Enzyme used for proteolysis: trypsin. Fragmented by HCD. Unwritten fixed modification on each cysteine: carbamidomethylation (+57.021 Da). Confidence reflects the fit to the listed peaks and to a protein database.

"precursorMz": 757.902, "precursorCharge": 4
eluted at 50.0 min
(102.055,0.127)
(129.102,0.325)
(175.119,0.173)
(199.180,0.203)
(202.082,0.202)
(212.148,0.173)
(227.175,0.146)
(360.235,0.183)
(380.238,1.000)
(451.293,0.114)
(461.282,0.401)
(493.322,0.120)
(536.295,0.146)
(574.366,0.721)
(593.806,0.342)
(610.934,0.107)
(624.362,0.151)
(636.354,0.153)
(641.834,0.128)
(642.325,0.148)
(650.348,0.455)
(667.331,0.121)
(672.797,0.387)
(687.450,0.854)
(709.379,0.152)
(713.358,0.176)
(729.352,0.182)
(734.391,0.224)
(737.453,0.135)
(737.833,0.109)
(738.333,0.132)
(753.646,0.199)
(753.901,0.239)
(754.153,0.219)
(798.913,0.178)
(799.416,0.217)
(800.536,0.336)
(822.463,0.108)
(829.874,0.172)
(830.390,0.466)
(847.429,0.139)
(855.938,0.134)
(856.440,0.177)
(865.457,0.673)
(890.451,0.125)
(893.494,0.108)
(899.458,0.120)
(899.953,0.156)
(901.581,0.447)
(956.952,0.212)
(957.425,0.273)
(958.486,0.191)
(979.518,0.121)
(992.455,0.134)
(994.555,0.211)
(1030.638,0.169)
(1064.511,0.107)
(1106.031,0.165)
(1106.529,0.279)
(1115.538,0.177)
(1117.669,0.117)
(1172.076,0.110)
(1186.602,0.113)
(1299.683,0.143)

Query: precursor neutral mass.
3027.579 Da, found by subtracting 1.00728 from the m/z and multiplying the difference by 4.

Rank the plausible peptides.
IREESNTKIDLPAENSNSETIIITGKR (0.99)

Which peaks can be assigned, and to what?
175.119 [y(1)+] | 360.235 [y(3)+] | 461.282 [y(4)+] | 574.366 [y(5)+] | 687.450 [y(6)+] | 800.536 [y(7)+] | 901.581 [y(8)+] | 451.293 [y(8)++] | 1117.669 [y(10)+] | 865.457 [y(16)++] | 979.518 [y(18)++] | 729.352 [b(6)+] | 830.390 [b(7)+] | 958.486 [b(8)+] | 536.295 [b(9)++] | 1186.602 [b(10)+] | 593.806 [b(10)++] | 1299.683 [b(11)+] | 650.348 [b(11)++] | 734.391 [b(13)++] | 798.913 [b(14)++] | 855.938 [b(15)++] | 899.458 [b(16)++] | 1064.511 [b(19)++] | 890.451 [b(24)+++] | 856.440 [y(16)-H2O++] | 641.834 [b(11)-NH3++] | 847.429 [b(15)-NH3++] | 1106.031 [b(20)-H2O++] | 1106.529 [b(20)-NH3++] | 753.646 [precursor-NH3++++] | 199.180 [II-CO internal] | 202.082 [SN internal] | 227.175 [II internal] | 102.055 [imm E] | 753.901 [precursor-NH3++++ isotope] | 754.153 [precursor-NH3++++ 2nd isotope] | 799.416 [b(14)++ isotope] | 899.953 [b(16)++ isotope]

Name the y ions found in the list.
y1, y3, y4, y5, y6, y7, y8, y10, y16 and y18.

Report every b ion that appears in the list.
b6, b7, b8, b9, b10, b11, b13, b14, b15, b16, b19 and b24.

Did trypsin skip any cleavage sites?
Total missed: 3 (after R2, K8 and K26).

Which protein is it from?
Vigilin (HDLBP, Q00341), residues 607 to 633.